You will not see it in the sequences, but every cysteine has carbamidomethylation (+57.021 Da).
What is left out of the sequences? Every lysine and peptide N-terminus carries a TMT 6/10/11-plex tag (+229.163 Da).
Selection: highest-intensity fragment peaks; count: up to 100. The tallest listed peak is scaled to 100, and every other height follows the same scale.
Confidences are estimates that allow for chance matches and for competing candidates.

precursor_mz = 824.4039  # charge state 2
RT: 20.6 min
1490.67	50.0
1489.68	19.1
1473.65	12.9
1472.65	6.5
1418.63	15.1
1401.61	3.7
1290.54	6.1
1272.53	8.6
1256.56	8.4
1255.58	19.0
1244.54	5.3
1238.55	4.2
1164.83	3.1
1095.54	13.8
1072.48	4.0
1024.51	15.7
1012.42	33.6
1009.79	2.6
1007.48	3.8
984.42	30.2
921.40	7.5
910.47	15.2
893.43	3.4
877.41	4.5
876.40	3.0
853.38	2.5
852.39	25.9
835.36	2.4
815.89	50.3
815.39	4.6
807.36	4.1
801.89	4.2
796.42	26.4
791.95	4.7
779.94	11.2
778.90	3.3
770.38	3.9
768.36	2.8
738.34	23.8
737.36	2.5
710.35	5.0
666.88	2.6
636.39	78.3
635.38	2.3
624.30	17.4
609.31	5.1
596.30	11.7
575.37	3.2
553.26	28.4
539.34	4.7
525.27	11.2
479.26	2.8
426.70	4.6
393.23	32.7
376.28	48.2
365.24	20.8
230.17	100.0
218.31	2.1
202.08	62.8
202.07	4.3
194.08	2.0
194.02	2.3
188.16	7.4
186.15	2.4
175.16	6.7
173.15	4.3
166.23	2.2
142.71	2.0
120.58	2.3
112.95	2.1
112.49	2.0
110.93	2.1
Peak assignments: cleaved tag 230.17; a1 365.24; y1 376.28; b1 393.23; a2 525.27; y2 539.34; b2 553.26; a3 596.30; b3 624.30; y3 636.39; a4 710.35; b4 738.34; y4 796.42; precursor-H2O^2 815.39; precursor-NH3^2 815.89; b5-NH3 835.36; b5 852.39; y5-NH3 893.43; y5 910.47; a6 984.42; y6-NH3 1007.48; b6 1012.42; y6 1024.51; y7 1095.54; y8-NH3 1238.55; a8 1244.54; y8 1255.58; b8 1272.53
Peptide: YCANNCPYK - 0.99
Modified residues: only the fixed ones
Chemical formula: C66[13C]8H112N16[15N]2O20S2
Calculated mass: 1646.7951 Da
Bond coverage: 8 of 8
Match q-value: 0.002
Neutral mass: 1646.793 Da
Residues whose order the peaks leave open: none

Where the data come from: Species of origin: Chryseobacterium sp. P567. Sample details: strain: WX1; material: cells; time: 24 h; medium: doxycycline degradation medium. Digested with trypsin. Spectra were recorded on Orbitrap Exploris 480 using HCD fragmentation.